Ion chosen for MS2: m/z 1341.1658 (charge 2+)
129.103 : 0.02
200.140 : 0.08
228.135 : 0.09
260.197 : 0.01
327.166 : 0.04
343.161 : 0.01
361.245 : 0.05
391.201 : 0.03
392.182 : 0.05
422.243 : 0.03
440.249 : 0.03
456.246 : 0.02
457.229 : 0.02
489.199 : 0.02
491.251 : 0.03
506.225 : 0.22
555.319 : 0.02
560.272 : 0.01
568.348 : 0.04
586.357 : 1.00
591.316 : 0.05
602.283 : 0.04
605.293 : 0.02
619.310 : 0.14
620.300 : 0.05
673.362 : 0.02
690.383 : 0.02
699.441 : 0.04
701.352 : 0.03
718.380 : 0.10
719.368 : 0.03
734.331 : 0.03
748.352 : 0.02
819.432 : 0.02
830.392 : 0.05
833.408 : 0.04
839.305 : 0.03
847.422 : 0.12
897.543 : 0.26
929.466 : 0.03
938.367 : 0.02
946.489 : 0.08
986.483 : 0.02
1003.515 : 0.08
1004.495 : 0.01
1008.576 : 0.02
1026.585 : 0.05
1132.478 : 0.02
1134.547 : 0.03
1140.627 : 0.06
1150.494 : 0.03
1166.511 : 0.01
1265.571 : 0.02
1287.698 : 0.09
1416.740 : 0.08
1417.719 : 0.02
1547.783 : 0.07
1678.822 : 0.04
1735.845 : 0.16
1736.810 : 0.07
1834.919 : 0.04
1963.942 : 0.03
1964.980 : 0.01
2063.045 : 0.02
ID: NIYDIVEVGMMEFNEPTIPQTIK (confidence 99%)
Modified residues: none
Monoisotopic mass: 2680.3128 Da
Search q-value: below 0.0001
From protein: Sirohydrochlorin cobaltochelatase (cbiX, P61819)
Position in protein: 31-53
Species: Methanococcus maripaludis
Order taken from the database: N1-I2, P16-T17, P19-Q20, I22-K23
Annotation:
129.103 : 0.02 y(1)-H2O
200.140 : 0.08 a(2)
228.135 : 0.09 b(2)
260.197 : 0.01 y(2)
327.166 : 0.04 internal PQT
343.161 : 0.01 unknown
361.245 : 0.05 y(3)
391.201 : 0.03 b(3)
392.182 : 0.05 internal IYD
422.243 : 0.03 unknown
440.249 : 0.03 internal TIPQ
456.246 : 0.02 unknown
457.229 : 0.02 internal DIVE
489.199 : 0.02 b(4)-NH3
491.251 : 0.03 internal YDIV
506.225 : 0.22 b(4)
555.319 : 0.02 unknown
560.272 : 0.01 unknown
568.348 : 0.04 y(5)-H2O
586.357 : 1.00 y(5)
591.316 : 0.05 a(5)
602.283 : 0.04 b(5)-NH3
605.293 : 0.02 unknown
619.310 : 0.14 b(5)
620.300 : 0.05 unknown
673.362 : 0.02 unknown
690.383 : 0.02 a(6)
699.441 : 0.04 y(6)
701.352 : 0.03 b(6)-NH3
718.380 : 0.10 b(6)
719.368 : 0.03 unknown
734.331 : 0.03 unknown
748.352 : 0.02 unknown
819.432 : 0.02 a(7)
830.392 : 0.05 b(7)-NH3
833.408 : 0.04 unknown
839.305 : 0.03 unknown
847.422 : 0.12 b(7)
897.543 : 0.26 y(8)
929.466 : 0.03 b(8)-NH3
938.367 : 0.02 unknown
946.489 : 0.08 b(8)
986.483 : 0.02 b(9)-NH3
1003.515 : 0.08 b(9)
1004.495 : 0.01 unknown
1008.576 : 0.02 y(9)-H2O
1026.585 : 0.05 y(9)
1132.478 : 0.02 unknown
1134.547 : 0.03 b(10)
1140.627 : 0.06 y(10)
1150.494 : 0.03 unknown
1166.511 : 0.01 unknown
1265.571 : 0.02 unknown
1287.698 : 0.09 y(11)
1416.740 : 0.08 y(12)
1417.719 : 0.02 unknown
1547.783 : 0.07 y(13)
1678.822 : 0.04 y(14)
1735.845 : 0.16 y(15)
1736.810 : 0.07 unknown
1834.919 : 0.04 y(16)
1963.942 : 0.03 y(17)
1964.980 : 0.01 unknown
2063.045 : 0.02 unknown

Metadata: Species in the dataset: Nitratidesulfovibrio vulgaris str. Hildenborough and Methanococcus maripaludis S2. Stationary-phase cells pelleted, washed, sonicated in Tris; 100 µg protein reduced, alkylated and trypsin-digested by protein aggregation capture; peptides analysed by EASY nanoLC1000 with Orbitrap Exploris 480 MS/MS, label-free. enzyme=trypsin. Note that the data were acquired on Orbitrap Exploris 480 with HCD fragmentation.